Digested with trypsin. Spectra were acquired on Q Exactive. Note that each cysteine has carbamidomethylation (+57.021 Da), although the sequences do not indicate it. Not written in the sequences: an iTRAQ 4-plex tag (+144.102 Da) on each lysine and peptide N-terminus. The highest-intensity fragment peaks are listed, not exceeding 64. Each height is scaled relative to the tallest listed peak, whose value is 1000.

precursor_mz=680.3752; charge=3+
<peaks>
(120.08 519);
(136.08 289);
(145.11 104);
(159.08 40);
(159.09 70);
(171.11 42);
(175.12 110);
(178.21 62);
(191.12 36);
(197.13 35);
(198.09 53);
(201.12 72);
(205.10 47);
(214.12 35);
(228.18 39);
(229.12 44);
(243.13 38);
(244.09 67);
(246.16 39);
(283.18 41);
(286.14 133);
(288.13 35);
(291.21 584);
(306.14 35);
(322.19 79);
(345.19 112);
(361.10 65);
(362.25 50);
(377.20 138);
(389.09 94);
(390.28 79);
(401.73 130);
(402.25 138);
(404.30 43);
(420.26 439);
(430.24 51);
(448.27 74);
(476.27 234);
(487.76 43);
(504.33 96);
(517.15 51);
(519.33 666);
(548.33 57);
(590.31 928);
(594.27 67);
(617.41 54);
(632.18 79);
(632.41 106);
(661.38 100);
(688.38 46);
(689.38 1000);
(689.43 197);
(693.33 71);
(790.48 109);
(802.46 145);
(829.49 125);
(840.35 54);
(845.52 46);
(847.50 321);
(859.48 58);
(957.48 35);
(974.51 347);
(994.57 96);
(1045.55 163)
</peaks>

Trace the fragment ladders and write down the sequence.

For the precursor at m/z 680.3752 in charge state 3+, the neutral mass is 2038.104 Da.

Start at 19.018 (water plus a proton) and follow the y series from the C-terminus:
y1 291.21: +272.19 = K(+144.10)
y2 420.26: +129.05 = E
y3 519.33: +99.07 = V
y4 632.41: +113.08 = L/I
y5 689.43: +57.02 = G
y6 790.48: +101.05 = T
y7 847.50: +57.02 = G
y8 994.57: +147.07 = F
Gap from the last y ion to MH+: 1044.54 = unidentified residues

We read the b series from the N-terminus, starting from a proton (1.007):
b1 246.16: +245.15 = T with the terminal +144.10
b2 377.20: +131.04 = M
b3 476.27: +99.07 = V
b4 590.31: +114.04 = N
b5 689.38: +99.07 = V
b6 802.46: +113.08 = L/I
b7 859.48: +57.02 = G
b8 974.51: +115.03 = D
b9 1045.55: +71.04 = A

Peptide matched to the spectrum: TMVNVLGDAFGTGIVEK, computed mass 2038.101 Da. Telling L from I takes more than these masses.

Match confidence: very strong, 99%
Ions assigned: {"291.21": "y1", "420.26": "y2", "519.33": "y3", "632.41": "y4", "689.43": "y5", "790.48": "y6", "847.50": "y7", "994.57": "y8", "246.16": "b1", "377.20": "b2", "476.27": "b3", "590.31": "b4", "689.38": "b5", "802.46": "b6", "859.48": "b7", "974.51": "b8", "1045.55": "b9", "402.25": "y2-H2O", "829.49": "y7-H2O", "957.48": "b8-NH3", "448.27": "a3", "661.38": "a5", "159.08": "GT internal", "171.11": "LG internal", "201.12": "VE-CO internal", "205.10": "FG internal", "214.12": "VN internal", "229.12": "VE internal", "244.09": "GDA internal", "286.14": "LGD internal", "288.13": "FGT-H2O internal", "306.14": "FGT internal", "120.08": "immonium F", "145.11": "cleaved tag"}